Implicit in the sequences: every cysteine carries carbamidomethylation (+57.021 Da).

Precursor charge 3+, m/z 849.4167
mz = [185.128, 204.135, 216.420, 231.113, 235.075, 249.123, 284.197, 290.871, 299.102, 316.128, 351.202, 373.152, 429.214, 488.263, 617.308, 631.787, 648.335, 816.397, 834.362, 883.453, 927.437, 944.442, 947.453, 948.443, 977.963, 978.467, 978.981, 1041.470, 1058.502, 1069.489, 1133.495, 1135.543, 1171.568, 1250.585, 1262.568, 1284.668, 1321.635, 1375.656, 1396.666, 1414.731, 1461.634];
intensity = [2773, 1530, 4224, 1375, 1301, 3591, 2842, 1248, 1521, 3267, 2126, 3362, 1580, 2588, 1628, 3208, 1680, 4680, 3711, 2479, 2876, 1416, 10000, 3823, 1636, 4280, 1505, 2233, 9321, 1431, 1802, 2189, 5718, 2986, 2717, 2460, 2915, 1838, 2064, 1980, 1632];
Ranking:
1. SM(ox)GGKEDLIWELLNQAQEHFGK 99%
Modifications: oxidation on M2 | Chemical formula: C112H172N30O36S | Error: +0.5 ppm | Intensity explained: 58% | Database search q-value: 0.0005 | From protein: Serotransferrin (TF, P02787) | Position in protein: 274-295 | Protein's organism: Homo sapiens | Measured neutral mass: 2545.228 Da | Order not shown by the fragments: S1-M2, G3-L8, W10-E11, A16-Q17, G21-K22
Fragment assignments: 204.14 (y2) | 351.20 (y3) | 488.26 (y4) | 617.31 (y5) | 816.40 (y7) | 944.44 (y8) | 1058.50 (y9) | 1171.57 (y10) | 1284.67 (y11) | 235.08 (b2) | 834.36 (b8) | 947.45 (b9) | 1262.57 (b11) | 631.79 (b11^2) | 1375.66 (b12) | 927.44 (y8-17) | 1041.47 (y9-17) | 1396.67 (y12-17) | 883.45 (b9-64) | 316.13 (internal WE) | 429.21 (internal IWE)

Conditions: The sample is from Homo sapiens. Sample details: material: wound fluid; clinical group: fingertip amputation wound; treatment: silicone finger cap. Digested with trypsin. Source instrument: Q Exactive HF.